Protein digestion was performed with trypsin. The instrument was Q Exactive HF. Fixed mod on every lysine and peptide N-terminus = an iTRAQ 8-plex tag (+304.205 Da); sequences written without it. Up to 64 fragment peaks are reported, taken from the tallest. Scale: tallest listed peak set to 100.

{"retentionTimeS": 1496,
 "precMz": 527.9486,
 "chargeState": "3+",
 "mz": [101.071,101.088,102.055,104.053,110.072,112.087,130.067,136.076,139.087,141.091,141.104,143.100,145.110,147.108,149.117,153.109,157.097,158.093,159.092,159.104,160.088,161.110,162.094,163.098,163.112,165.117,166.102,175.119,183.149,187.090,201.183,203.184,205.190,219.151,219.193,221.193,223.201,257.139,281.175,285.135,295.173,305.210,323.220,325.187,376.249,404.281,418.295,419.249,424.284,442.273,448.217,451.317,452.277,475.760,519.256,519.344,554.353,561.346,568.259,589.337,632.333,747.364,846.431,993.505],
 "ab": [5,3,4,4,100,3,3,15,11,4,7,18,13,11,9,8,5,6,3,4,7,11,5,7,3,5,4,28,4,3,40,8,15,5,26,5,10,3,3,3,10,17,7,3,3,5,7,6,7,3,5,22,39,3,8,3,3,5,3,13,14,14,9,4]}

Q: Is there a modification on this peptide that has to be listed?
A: The answer is no.

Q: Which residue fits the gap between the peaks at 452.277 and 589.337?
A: The observed gap, 137.060, agrees with the residue mass of histidine (H), 137.059.

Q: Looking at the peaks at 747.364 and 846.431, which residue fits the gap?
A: Subtraction gives 99.067, which matches the residue mass of valine (V) (99.068).

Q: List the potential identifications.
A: FHFVDLAGSER (very high)

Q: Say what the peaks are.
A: imm(E) (102.055), imm(H) (110.072), imm(R-NH3) (112.087), y1-NH3 (158.093), y1 (175.119), internal HF-CO (257.139), internal HF (285.135), b2++ (295.173), intact tag (305.210), a1 (424.284), y4 (448.217), b1 (452.277), b5++ (475.760), y5 (519.256), a2 (561.346), b2 (589.337), y6 (632.333), y7 (747.364), y8 (846.431), y9 (993.505)

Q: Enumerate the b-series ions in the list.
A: b1, b2 and b5.

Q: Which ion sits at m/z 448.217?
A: That peak, m/z 448.217, is y4: the last 4 residues (GSER), charge 1+.

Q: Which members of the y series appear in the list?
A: y1, y4, y5, y6, y7, y8 and y9.